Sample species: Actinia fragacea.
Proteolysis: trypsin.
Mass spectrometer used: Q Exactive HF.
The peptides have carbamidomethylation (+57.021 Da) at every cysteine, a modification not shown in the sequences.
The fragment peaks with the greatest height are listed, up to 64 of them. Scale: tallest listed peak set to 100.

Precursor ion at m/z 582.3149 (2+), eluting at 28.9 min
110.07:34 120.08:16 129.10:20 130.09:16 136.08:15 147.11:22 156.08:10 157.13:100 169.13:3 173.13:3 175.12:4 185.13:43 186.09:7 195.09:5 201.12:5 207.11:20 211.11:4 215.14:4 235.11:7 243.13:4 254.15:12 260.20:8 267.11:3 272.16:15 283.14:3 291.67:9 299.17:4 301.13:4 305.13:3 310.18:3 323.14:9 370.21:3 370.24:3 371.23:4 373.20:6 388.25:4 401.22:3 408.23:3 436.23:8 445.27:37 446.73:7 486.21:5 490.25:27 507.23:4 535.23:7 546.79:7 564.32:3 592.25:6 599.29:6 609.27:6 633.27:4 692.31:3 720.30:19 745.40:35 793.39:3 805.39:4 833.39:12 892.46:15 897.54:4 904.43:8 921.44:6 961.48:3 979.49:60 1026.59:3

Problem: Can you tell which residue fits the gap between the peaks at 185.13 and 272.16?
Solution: The distance between the peaks is 87.03, which fits the residue mass of serine (S), 87.03.

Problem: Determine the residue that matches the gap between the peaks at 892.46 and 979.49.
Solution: The gap equals 87.03 and corresponds to serine (S), which has a residue mass of 87.03.

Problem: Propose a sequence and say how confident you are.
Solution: ALSFYHGQIK
P(correct): 0.99

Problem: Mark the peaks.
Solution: 110.07 immonium H, 120.08 immonium F, 129.10 y1-H2O, 130.09 y1-NH3, 136.08 immonium Y, 147.11 y1, 157.13 a2, 173.13 internal LS-CO, 185.13 b2, 186.09 internal GQ, 195.09 internal HG, 201.12 internal LS, 207.11 internal SF-CO, 235.11 internal SF, 254.15 b3-H2O, 260.20 y2, 272.16 b3, 291.67 y5 2+, 299.17 internal GQI, 301.13 internal YH, 323.14 internal HGQ, 370.24 y3-H2O, 371.23 y3-NH3, 373.20 y6 2+, 388.25 y3, 401.22 b4-H2O, 436.23 internal HGQI, 445.27 y4, 446.73 y7 2+, 486.21 internal YHGQ, 490.25 y8 2+, 535.23 internal SFYH, 546.79 y9 2+, 745.40 y6, 892.46 y7, 904.43 b8, 961.48 y8-H2O, 979.49 y8

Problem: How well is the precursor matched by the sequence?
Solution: The error is +1.5 ppm relative to the theoretical m/z of 582.3140.

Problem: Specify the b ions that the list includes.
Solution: b2, b3 and b8.

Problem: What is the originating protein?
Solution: Uncharacterized protein LOC116286621 (LOC116286621, A0A6P8GZW3, Actinia tenebrosa), residues 160 to 169.

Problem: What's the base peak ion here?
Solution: The signal at m/z 157.13 is annotated a2: the first 2 residues (AL), charge 1+, minus CO.